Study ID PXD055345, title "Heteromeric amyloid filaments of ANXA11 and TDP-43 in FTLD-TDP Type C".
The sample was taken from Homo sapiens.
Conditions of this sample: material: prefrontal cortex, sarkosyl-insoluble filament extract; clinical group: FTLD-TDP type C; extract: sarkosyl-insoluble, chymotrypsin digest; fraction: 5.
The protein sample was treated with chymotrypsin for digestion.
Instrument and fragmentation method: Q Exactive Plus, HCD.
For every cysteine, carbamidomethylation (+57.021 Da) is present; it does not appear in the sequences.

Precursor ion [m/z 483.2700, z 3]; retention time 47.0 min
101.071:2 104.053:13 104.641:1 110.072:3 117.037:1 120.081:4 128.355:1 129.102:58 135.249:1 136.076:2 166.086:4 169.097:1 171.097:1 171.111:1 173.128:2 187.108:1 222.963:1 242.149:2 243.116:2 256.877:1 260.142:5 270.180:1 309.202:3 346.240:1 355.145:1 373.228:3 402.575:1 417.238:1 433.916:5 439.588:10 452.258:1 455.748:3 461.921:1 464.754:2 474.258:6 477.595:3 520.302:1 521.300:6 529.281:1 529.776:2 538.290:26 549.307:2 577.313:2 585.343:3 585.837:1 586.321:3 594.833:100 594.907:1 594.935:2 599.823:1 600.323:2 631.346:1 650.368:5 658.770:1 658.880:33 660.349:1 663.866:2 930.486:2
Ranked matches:
1. MKLQNQRGGRIF (prob. 99%)
Monoisotopic mass: 1446.7878 Da
Backbone bonds with an ion: 6 of 11
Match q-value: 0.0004
Source protein: Ferritin heavy chain (FTH1, P02794)
Order not fixed by the main ion series: Q6-I11
Interpreted peaks: 166.09 (y(1)); 417.24 (y(7)²⁺); 474.26 (y(8)²⁺); 538.29 (y(9)²⁺); 594.83 (y(10)²⁺); 658.88 (y(11)²⁺); 439.59 (y(11)³⁺); 260.14 (b(2)); 373.23 (b(3)); 930.49 (y(8)-NH3); 529.78 (y(9)-NH3²⁺); 586.32 (y(10)-NH3²⁺); 650.37 (y(11)-NH3²⁺); 243.12 (b(2)-NH3); 477.60 (p-NH3³⁺); 242.15 (LQ internal); 101.07 (imm. Q); 104.05 (imm. M); 120.08 (imm. F)